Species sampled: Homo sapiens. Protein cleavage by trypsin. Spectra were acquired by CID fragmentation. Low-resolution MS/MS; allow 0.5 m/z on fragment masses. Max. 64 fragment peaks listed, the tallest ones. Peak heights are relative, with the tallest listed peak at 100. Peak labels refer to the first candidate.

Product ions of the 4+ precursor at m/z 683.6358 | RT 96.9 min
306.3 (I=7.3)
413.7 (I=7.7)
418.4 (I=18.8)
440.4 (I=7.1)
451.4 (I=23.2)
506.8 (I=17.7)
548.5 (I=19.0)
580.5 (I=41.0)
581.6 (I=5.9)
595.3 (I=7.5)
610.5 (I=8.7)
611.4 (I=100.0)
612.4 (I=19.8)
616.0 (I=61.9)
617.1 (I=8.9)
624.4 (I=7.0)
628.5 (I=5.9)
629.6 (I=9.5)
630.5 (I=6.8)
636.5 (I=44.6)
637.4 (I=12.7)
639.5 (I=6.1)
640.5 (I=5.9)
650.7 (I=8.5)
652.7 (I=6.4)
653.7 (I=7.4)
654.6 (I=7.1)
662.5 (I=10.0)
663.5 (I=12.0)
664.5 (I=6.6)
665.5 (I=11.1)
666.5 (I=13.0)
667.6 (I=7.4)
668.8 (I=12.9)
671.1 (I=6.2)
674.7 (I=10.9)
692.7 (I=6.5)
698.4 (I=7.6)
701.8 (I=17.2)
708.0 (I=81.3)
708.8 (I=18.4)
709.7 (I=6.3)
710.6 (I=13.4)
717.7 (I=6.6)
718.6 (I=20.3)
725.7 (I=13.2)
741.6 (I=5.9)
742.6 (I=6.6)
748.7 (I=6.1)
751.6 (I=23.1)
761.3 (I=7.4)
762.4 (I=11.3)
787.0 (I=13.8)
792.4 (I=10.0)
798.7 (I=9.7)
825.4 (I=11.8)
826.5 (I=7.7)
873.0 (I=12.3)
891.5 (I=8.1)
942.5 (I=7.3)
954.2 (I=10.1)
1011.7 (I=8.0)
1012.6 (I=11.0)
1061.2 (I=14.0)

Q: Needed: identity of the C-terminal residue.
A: Residue: lysine (K).

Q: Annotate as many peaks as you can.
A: 451.4 y1 +K[+304.2071]; 611.4 y2 +C[+57.0215]; 306.3 y2(2+); 710.6 y3 +V; 825.4 y4 +D; 629.6 y5(2+) +K[+304.2071]; 751.6 y7(2+) +ED; 787.0 y8(2+) +A; 636.5 y11(3+) +ADF; 418.4 b1 +[+304.2071]-L; 725.7 b4 +PPL; 1012.6 b7 +TAD; 580.5 b8(2+) +F; 616.0 b9(2+) +A; 954.2 b12(2+) +EDK[+304.2071]; 1011.7 b13(2+) +D

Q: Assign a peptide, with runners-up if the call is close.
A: [+304.2071]-LPPLTADFAEDK[+304.2071]DVC[+57.0215]K[+304.2071]
ID confidence: high
Competing matches: nothing close

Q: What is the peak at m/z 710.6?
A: Ion: y3. m/z: 710.6. Corresponds to the last 3 residues (VCK), charge 1+.

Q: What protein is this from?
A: Albumin (ALB, P02769, Bos taurus), residues 325 to 340.

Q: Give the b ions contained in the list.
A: b1, b4, b7, b8, b9, b12 and b13.

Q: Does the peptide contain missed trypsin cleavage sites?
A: Missed cleavage count: 1; located after K12.